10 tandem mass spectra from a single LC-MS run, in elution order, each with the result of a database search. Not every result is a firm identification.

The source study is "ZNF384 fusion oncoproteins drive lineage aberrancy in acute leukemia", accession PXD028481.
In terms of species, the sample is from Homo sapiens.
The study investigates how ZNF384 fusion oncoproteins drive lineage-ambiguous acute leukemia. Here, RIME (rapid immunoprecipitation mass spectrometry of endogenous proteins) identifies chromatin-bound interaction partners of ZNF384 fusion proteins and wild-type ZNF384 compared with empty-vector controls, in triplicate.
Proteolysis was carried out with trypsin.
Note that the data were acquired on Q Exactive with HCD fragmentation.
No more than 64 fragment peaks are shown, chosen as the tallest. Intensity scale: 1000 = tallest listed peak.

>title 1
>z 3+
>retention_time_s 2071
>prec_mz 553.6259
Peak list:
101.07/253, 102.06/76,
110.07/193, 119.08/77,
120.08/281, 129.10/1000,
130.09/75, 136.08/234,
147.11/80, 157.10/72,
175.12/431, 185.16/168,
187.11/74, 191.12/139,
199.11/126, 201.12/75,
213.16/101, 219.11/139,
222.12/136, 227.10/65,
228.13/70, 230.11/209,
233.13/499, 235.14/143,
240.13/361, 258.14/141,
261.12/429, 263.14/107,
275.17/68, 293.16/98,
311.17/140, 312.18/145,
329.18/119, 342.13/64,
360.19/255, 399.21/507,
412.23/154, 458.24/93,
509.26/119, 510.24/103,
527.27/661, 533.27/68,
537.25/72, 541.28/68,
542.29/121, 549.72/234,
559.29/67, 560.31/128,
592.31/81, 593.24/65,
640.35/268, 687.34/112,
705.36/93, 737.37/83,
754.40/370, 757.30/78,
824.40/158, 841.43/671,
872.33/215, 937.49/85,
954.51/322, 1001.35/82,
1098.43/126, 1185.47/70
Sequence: EKAFTQLSNLQSHR
Conf.: confident
Alternatives: none
Assigned peaks: immonium Q (101.07) | a1 (102.06) | immonium H (110.07) | immonium F (120.08) | y1 (175.12) | int. AF-CO (191.12) | int. LS (201.12) | int. AF (219.11) | int. NL (228.13) | b4-NH3^2+ (230.11) | b2-H2O (240.13) | b2 (258.14) | b3-H2O (311.17) | y2 (312.18) | b3 (329.18) | y3 (399.21) | b4-H2O (458.24) | y4-H2O (509.26) | y4-NH3 (510.24) | y4 (527.27) | y9-NH3^2+ (533.27) | b5-H2O (559.29) | y10^2+ (592.31) | y5 (640.35) | b6-H2O (687.34) | b6 (705.36) | y6-NH3 (737.37) | y6 (754.40) | y7-NH3 (824.40) | y7 (841.43) | y8-NH3 (937.49) | y8 (954.51)

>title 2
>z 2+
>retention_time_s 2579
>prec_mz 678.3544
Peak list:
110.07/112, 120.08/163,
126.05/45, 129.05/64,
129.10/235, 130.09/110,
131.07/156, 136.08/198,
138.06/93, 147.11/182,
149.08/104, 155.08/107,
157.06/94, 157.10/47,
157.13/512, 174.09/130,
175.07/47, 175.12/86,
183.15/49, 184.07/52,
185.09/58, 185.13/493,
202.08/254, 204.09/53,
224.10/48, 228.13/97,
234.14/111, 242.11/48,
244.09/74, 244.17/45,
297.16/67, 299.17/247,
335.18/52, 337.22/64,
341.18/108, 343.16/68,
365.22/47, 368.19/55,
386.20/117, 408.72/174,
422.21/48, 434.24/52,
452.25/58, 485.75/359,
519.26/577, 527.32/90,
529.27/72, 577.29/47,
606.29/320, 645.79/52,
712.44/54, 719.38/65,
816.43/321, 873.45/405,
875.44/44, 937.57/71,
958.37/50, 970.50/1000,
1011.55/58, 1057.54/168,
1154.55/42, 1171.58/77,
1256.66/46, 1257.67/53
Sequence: ALNSPGPLSPSGMK
Conf.: confident
Alternatives: none
Assigned peaks: y1-H2O (129.10) | y1-NH3 (130.09) | y1 (147.11) | int. PG (155.08) | int. SP-CO (157.10) | a2 (157.13) | int. NS-CO (174.09) | int. NS-H2O (184.07) | int. SP (185.09) | b2 (185.13) | int. NS (202.08) | int. SPG-H2O (224.10) | int. LN (228.13) | int. SPG (242.11) | b3 (299.17) | y3 (335.18) | int. PGPL (365.22) | b4-H2O (368.19) | b4 (386.20) | y8^2+ (408.72) | y4 (422.21) | int. PGPLS (452.25) | y10^2+ (485.75) | y5 (519.26) | y11^2+ (529.27) | y6 (606.29) | y7 (719.38) | y8 (816.43) | y9 (873.45) | y10 (970.50) | y11 (1057.54) | y12-NH3 (1154.55) | y12 (1171.58)

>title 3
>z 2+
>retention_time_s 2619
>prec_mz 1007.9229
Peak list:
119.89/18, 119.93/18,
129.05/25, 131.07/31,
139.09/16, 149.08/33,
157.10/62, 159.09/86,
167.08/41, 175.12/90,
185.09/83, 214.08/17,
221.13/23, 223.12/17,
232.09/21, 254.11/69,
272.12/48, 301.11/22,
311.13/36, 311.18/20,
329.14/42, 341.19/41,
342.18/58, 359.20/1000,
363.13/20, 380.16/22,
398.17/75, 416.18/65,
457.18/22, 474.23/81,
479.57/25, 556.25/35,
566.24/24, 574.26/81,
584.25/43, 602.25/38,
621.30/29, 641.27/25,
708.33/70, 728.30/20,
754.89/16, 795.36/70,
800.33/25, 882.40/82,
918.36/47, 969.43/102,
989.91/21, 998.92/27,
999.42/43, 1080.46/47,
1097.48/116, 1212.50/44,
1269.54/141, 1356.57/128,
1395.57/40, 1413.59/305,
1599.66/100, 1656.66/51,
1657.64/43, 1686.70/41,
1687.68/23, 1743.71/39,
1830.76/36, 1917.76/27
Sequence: PSSGSWGSGDQSSSSFDPSR
Conf.: confident
Alternatives: none
Assigned peaks: a2 (157.10) | immonium W (159.09) | b2-H2O (167.08) | y1 (175.12) | b2 (185.09) | int. SSG-H2O (214.08) | int. SSG (232.09) | b3-H2O (254.11) | b3 (272.12) | int. GDQ (301.11) | b4-H2O (311.13) | b4 (329.14) | y3-H2O (341.19) | y3-NH3 (342.18) | y3 (359.20) | b5-H2O (398.17) | b5 (416.18) | y4 (474.23) | a6 (574.26) | b6-H2O (584.25) | b6 (602.25) | y5 (621.30) | b7-H2O (641.27) | y6 (708.33) | b8-H2O (728.30) | y7 (795.36) | y15^2+ (800.33) | y8 (882.40) | b10 (918.36) | y9 (969.43) | parent-H2O^2+ (998.92) | parent-NH3^2+ (999.42) | y10-NH3 (1080.46) | y10 (1097.48) | y11 (1212.50) | y12 (1269.54) | y13 (1356.57) | y14-H2O (1395.57) | y14 (1413.59) | y15 (1599.66) | b17 (1656.66) | y16 (1686.70) | y17 (1743.71) | y18 (1830.76) | y19 (1917.76)

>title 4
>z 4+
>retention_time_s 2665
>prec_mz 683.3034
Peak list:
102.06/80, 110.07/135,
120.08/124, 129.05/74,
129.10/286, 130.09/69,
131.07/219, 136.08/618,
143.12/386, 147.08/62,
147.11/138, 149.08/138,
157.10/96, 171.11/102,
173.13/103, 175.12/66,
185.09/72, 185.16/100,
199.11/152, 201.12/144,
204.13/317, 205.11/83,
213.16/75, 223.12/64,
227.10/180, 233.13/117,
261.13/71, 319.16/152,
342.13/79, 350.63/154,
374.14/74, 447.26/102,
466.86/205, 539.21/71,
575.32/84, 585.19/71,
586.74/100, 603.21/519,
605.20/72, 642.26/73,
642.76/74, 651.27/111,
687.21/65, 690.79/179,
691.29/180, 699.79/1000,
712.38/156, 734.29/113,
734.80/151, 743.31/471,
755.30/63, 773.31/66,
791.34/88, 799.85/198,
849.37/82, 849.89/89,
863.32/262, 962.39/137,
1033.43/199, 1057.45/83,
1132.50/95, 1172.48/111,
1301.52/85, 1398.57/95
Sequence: GLPEM[Oxidation]NDPYVLSPEDDDDHQKDGK
Conf.: confident
Alternatives: none
Assigned peaks: immonium E (102.06) | immonium H (110.07) | y1-H2O (129.10) | y1-NH3 (130.09) | immonium Y (136.08) | a2 (143.12) | y1 (147.11) | int. SP-CO (157.10) | b2 (171.11) | int. LS-CO (173.13) | int. SP (185.09) | int. VL-CO (185.16) | int. PE-CO (199.11) | int. LS (201.12) | y2 (204.13) | int. VL (213.16) | int. PE (227.10) | int. PY-CO (233.13) | int. PY (261.13) | y3 (319.16) | int. PED (342.13) | int. PEM[Oxidation] (374.14) | y4 (447.26) | y12^3+ (466.86) | y5 (575.32) | y10^2+ (586.74) | int. PEM[Oxidation]ND (603.21) | y11-H2O^2+ (642.26) | y11-NH3^2+ (642.76) | y11^2+ (651.27) | int. PEDDDD (687.21) | y12-H2O^2+ (690.79) | y12-NH3^2+ (691.29) | y12^2+ (699.79) | y6 (712.38) | y13-H2O^2+ (734.29) | y13-NH3^2+ (734.80) | y13^2+ (743.31) | b7-H2O (755.30) | b7 (773.31) | y14-NH3^2+ (791.34) | y14^2+ (799.85) | y15^2+ (849.37) | b9 (1033.43) | y9 (1057.45) | b10 (1132.50) | y10 (1172.48) | y11 (1301.52) | y12 (1398.57)

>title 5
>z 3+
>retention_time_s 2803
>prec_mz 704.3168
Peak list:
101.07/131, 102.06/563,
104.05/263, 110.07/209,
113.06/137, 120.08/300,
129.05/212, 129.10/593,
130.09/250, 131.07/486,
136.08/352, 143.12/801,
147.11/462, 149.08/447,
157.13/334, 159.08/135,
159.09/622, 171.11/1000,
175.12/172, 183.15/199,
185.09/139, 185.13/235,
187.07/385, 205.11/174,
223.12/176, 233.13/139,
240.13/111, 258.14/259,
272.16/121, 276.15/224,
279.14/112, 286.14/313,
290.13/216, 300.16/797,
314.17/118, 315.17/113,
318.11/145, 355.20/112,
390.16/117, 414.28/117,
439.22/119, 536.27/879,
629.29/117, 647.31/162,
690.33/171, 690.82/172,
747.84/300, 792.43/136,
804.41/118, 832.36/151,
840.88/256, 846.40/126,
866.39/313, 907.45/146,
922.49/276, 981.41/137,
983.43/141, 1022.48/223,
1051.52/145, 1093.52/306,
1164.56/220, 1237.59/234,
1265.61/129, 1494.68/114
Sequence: LGEMWN[Deamidated]NTAADDKQPYEK
Conf.: likely
Alternatives: LGEMWNN[Deamidated]TAADDKQPYEK [unlikely]
Too few site-determining ions to place the modification firmly.
Assigned peaks (top candidate): immonium Q (101.07) | immonium E (102.06) | immonium M (104.05) | y1-H2O (129.10) | y1-NH3 (130.09) | immonium Y (136.08) | a2 (143.12) | y1 (147.11) | int. GE-CO (159.08) | immonium W (159.09) | b2 (171.11) | int. GE (187.07) | y2-H2O (258.14) | a3 (272.16) | y2 (276.15) | b3 (300.16) | int. GEM (318.11) | y3 (439.22) | y4 (536.27) | y5-NH3 (647.31) | y12^2+ (690.33) | y12^2+ isotope (690.82) | y13^2+ (747.84) | y6 (792.43) | y14-NH3^2+ (832.36) | y14^2+ (840.88) | y7 (907.45) | y8 (1022.48) | y9 (1093.52) | y10 (1164.56) | y11 (1265.61) | y13 (1494.68)

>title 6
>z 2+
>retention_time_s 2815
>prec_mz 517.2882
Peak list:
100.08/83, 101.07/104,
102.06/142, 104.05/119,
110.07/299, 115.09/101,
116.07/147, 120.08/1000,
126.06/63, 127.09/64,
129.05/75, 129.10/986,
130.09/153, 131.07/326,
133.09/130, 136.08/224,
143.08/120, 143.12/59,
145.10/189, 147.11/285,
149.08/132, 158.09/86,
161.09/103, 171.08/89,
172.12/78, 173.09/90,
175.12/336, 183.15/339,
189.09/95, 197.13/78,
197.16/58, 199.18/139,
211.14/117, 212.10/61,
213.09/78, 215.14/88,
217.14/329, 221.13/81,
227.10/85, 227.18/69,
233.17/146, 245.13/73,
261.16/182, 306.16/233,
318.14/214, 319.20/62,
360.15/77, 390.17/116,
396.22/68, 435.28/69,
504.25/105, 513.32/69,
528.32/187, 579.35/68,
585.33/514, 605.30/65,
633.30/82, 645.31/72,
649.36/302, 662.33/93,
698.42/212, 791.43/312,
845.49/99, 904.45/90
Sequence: STFLGPGLGGK
Conf.: confident
Alternatives: none
Assigned peaks: immonium F (120.08) | y1-H2O (129.10) | y1-NH3 (130.09) | y1 (147.11) | a2 (161.09) | b2-H2O (171.08) | b2 (189.09) | int. GPG (212.10) | y3 (261.16) | b3-H2O (318.14) | y6 (528.32) | y7 (585.33) | y8 (698.42) | y9 (845.49)

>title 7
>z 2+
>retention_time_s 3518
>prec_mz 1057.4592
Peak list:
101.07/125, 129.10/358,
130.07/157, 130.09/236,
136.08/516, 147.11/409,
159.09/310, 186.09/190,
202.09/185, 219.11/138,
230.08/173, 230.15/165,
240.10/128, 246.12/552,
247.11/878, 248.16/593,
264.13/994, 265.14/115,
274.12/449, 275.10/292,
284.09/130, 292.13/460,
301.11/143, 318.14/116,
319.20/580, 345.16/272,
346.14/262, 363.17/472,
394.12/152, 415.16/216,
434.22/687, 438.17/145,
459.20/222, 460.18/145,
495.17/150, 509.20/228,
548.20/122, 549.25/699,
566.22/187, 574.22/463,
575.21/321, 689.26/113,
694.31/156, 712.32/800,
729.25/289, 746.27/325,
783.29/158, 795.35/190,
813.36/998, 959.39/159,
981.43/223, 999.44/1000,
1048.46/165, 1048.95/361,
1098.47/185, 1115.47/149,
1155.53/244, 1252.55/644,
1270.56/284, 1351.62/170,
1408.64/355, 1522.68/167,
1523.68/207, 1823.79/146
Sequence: QYANDNGVD[Dehydrated]GVWTYDDATK
Conf.: probable
Alternatives: none
Assigned peaks: a1 (101.07) | y1-H2O (129.10) | y1-NH3 (130.09) | immonium Y (136.08) | y1 (147.11) | immonium W (159.09) | int. AN (186.09) | int. ND (230.08) | y2-H2O (230.15) | y2 (248.16) | a2 (264.13) | b2-H2O (274.12) | b2-NH3 (275.10) | b2 (292.13) | int. AND (301.11) | y3 (319.20) | b3-H2O (345.16) | b3-NH3 (346.14) | b3 (363.17) | int. YDD (394.12) | y4 (434.22) | b4-H2O (459.20) | b4-NH3 (460.18) | int. TYDD (495.17) | y5 (549.25) | b5-H2O (574.22) | b5-NH3 (575.21) | b6-NH3 (689.26) | y6-H2O (694.31) | y6 (712.32) | b7-NH3 (746.27) | y7-H2O (795.35) | y7 (813.36) | b9 (959.39) | y8-H2O (981.43) | y8 (999.44) | parent-H2O^2+ (1048.46) | parent-NH3^2+ (1048.95) | b11 (1115.47) | y10 (1155.53) | y11 (1252.55) | y12 (1351.62) | y13 (1408.64) | y14 (1522.68) | y14 isotope (1523.68)

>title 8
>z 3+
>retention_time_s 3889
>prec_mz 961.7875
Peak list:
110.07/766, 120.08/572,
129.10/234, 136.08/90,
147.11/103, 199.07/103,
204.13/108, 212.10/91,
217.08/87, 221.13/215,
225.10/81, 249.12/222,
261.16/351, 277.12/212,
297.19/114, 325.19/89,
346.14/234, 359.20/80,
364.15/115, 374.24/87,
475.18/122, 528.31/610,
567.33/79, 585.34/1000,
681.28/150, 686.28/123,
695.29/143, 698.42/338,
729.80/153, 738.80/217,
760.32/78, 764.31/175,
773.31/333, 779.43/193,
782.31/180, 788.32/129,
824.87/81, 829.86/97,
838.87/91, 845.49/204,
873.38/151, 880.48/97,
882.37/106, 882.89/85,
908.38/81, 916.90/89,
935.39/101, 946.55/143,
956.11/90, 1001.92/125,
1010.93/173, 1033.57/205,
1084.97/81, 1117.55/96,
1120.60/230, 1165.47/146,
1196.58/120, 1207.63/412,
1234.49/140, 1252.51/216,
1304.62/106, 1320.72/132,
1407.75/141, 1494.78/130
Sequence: [Formyl]-TFSEGTHFTESHSSLSSSTFLGPGLGGK
Conf.: likely
Alternatives: T[Formyl]FSEGTHFTESHSSLSSSTFLGPGLGGK [unlikely]; TFS[Formyl]EGTHFTESHSSLSSSTFLGPGLGGK [unlikely]
Too few site-determining ions to place the modification firmly.
Assigned peaks (top candidate): immonium H (110.07) | immonium F (120.08) | y1-H2O (129.10) | y1 (147.11) | int. SE-H2O (199.07) | y2 (204.13) | int. GPG (212.10) | int. SE (217.08) | int. SH (225.10) | a2 (249.12) | y3 (261.16) | b2 (277.12) | int. LGPG (325.19) | b3-H2O (346.14) | b3 (364.15) | y4 (374.24) | b4-H2O (475.18) | y6 (528.31) | y7 (585.34) | b12-H2O^2+ (686.28) | b12^2+ (695.29) | y8 (698.42) | b13-H2O^2+ (729.80) | b13^2+ (738.80) | b14-H2O^2+ (773.31) | b14^2+ (782.31) | b7 (788.32) | b15-H2O^2+ (829.86) | b15^2+ (838.87) | y9 (845.49) | b16-H2O^2+ (873.38) | b16^2+ (882.37) | b17-H2O^2+ (916.90) | b8 (935.39) | parent-NH3^3+ (956.11) | b19-H2O^2+ (1010.93) | y11 (1033.57) | y12 (1120.60) | b10 (1165.47) | y13 (1207.63) | b11-H2O (1234.49) | b11 (1252.51) | y14 (1320.72) | y15 (1407.75) | y16 (1494.78)

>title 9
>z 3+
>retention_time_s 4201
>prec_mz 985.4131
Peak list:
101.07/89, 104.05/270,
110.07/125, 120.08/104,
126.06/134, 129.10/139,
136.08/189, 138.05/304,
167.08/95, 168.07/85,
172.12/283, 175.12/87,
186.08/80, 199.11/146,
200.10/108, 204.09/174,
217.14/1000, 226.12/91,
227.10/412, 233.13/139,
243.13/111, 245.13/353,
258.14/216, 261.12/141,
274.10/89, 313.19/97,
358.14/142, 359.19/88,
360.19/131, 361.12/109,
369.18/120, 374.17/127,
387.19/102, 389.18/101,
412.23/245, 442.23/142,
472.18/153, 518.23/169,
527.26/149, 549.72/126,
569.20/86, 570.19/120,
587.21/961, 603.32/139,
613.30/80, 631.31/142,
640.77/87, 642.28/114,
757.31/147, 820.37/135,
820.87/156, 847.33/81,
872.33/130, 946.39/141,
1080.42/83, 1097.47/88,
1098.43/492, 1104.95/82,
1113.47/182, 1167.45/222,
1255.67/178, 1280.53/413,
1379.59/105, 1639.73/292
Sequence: MLESGLPEMNDPYVLS[Phospho]PEDDDDHQK
Conf.: confident
Alternatives: none
Assigned peaks: immonium Q (101.07) | immonium M (104.05) | immonium H (110.07) | y1-H2O (129.10) | immonium Y (136.08) | int. PE-CO (199.11) | a2 (217.14) | int. PE (227.10) | int. PY-CO (233.13) | int. LE (243.13) | b2 (245.13) | y2-NH3 (258.14) | int. PY (261.12) | int. ESG (274.10) | int. PEM (358.14) | int. PYV (360.19) | int. MND (361.12) | b3 (374.17) | int. LESG (387.19) | y3 (412.23) | int. PEMN (472.18) | b5 (518.23) | y4 (527.26) | y9^2+ (549.72) | int. PEMND (587.21) | a6 (603.32) | b6-H2O (613.30) | b6 (631.31) | y11-H3PO4^2+ (640.77) | y5 (642.28) | y6 (757.31) | y14-H3PO4^2+ (820.37) | y14-H3PO4^2+ isotope (820.87) | y9-H2O (1080.42) | y9 (1098.43) | y19-H3PO4^2+ (1113.47) | y10-H3PO4 (1167.45) | y11-H3PO4 (1280.53) | y14-H3PO4 (1639.73)

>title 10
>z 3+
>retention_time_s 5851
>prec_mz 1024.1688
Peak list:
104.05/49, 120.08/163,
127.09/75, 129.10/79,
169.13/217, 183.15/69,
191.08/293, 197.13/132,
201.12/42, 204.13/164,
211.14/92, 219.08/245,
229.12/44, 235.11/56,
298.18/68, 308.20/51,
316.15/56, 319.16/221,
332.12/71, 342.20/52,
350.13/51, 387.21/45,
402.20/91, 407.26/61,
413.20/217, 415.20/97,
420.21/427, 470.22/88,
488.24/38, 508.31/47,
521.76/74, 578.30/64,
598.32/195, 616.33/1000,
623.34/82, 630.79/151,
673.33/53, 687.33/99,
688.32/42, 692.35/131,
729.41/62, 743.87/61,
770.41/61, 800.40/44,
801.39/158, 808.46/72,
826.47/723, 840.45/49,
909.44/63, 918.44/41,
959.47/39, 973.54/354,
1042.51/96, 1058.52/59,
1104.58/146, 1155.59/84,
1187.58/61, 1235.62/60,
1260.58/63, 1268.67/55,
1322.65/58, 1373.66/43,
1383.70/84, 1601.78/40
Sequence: M[Oxidation]APVGTDKELSDLLDFSMMFPLPVTN[Deamidated]GK
Conf.: confident
Alternatives: none
Assigned peaks: immonium M (104.05) | immonium F (120.08) | y1-H2O (129.10) | int. PV-CO (169.13) | int. PL-CO (183.15) | a2 (191.08) | int. PV (197.13) | int. LS (201.12) | y2 (204.13) | int. PL (211.14) | b2 (219.08) | int. DL (229.12) | int. FS (235.11) | int. PVT (298.18) | int. PLP (308.20) | int. LSD (316.15) | y3 (319.16) | int. DFS-H2O (332.12) | int. DLL (342.20) | int. DFS (350.13) | a4 (387.21) | y4-H2O (402.20) | int. PLPV (407.26) | int. PVTN[Deamidated] (413.20) | b4 (415.20) | y4 (420.21) | int. PVGTD (470.22) | int. PLPVT (508.31) | y6-H2O (598.32) | y6 (616.33) | int. PLPVTN[Deamidated] (623.34) | b12^2+ (630.79) | b13^2+ (687.33) | y7 (729.41) | b14^2+ (743.87) | b15^2+ (801.39) | y8-H2O (808.46) | y8 (826.47) | b17-H2O^2+ (909.44) | b17^2+ (918.44) | y9 (973.54) | b10 (1058.52) | y10 (1104.58) | y11 (1235.62) | b12 (1260.58) | y12 (1322.65) | b13 (1373.66) | b15 (1601.78)